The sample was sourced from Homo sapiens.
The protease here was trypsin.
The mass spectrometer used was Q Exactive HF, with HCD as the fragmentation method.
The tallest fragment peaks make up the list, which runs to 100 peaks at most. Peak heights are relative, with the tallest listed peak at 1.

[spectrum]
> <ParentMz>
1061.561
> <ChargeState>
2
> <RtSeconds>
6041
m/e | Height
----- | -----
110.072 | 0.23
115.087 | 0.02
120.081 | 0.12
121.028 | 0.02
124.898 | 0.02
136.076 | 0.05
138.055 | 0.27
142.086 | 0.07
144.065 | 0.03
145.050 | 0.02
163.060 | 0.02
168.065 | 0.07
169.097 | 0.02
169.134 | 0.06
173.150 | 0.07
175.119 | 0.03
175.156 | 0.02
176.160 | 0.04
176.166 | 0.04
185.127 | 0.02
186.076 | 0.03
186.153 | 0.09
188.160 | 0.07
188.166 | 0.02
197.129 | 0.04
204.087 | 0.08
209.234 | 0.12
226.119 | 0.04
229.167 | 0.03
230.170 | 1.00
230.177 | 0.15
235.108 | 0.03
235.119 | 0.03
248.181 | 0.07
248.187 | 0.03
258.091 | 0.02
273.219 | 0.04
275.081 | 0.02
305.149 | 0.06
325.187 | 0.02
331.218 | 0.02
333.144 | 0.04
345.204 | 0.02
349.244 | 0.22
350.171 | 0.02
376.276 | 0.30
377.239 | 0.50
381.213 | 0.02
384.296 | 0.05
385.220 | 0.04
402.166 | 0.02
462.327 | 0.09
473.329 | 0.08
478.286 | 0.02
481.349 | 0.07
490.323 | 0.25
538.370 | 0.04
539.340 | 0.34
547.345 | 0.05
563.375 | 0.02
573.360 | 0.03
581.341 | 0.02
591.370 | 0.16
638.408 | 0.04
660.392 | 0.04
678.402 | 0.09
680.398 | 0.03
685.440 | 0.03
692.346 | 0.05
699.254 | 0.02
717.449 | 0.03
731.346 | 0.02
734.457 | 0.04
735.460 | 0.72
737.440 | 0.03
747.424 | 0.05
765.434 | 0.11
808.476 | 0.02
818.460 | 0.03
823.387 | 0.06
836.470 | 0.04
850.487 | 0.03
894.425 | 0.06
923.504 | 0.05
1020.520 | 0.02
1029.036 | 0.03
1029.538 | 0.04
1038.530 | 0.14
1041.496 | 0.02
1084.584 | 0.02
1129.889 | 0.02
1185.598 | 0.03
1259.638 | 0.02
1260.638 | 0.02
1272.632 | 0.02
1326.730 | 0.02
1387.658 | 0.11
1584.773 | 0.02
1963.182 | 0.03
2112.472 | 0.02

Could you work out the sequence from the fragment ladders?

A precursor at m/z 1061.561 with charge 2+ means a neutral mass of 2121.107 Da.

From the C-terminus, the y series, with water plus one proton (19.018) as its origin:
y1 376.276: +357.258 = K(+229.16)
y2 539.340: +163.064 = Y
y3 638.408: +99.068 = V
y4 735.460: +97.052 = P
y5 850.487: +115.027 = D
y7 1084.584: +234.097 = possibly A + Y, or F + S, or H + P (order not shown)
Subtracting the last y ion from MH+: 1037.53 = a gap of unknown composition

Reading the b ions from the N-terminus, with a proton (1.007) as the start:
b1 377.239: +376.232 = F with the terminal +229.16
b2 490.323: +113.084 = L/I
b3 591.370: +101.047 = T
b4 678.402: +87.032 = S
b5 765.434: +87.032 = S
b6 836.470: +71.036 = A
b7 923.504: +87.034 = S
b8 1038.530: +115.026 = D
b9 1185.598: +147.068 = F
b10 1272.632: +87.034 = S
b11 1387.658: +115.026 = D

For the matched peptide, (+229.16)-FITSSASDFSDPVYK(+229.16), the calculated mass is 2121.104 Da. The steps do not tell L from I, so the letters chosen there are not shown by the ladders.

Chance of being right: 99%
Peak labels: 376.276 (y1 +K(+229.16)) | 539.340 (y2 +Y) | 638.408 (y3 +V) | 735.460 (y4 +P) | 850.487 (y5 +D) | 1084.584 (y7 +FS) | 377.239 (b1 +(+229.16)-F) | 490.323 (b2 +I) | 591.370 (b3 +T) | 678.402 (b4 +S) | 765.434 (b5 +S) | 836.470 (b6 +A) | 923.504 (b7 +S) | 1038.530 (b8 +D) | 1185.598 (b9 +F) | 1272.632 (b10 +S) | 1387.658 (b11 +D) | 717.449 (y4-H2O) | 573.360 (b3-H2O) | 660.392 (b4-H2O) | 747.424 (b5-H2O) | 818.460 (b6-H2O) | 1020.520 (b8-H2O) | 349.244 (a1) | 462.327 (a2) | 563.375 (a3) | 737.440 (a5) | 808.476 (a6) | 169.134 (internal-PV-CO) | 197.129 (internal-PV) | 235.108 (internal-FS) | 120.081 (Imm-F) | 136.076 (Imm-Y) | 230.170 (tag ion)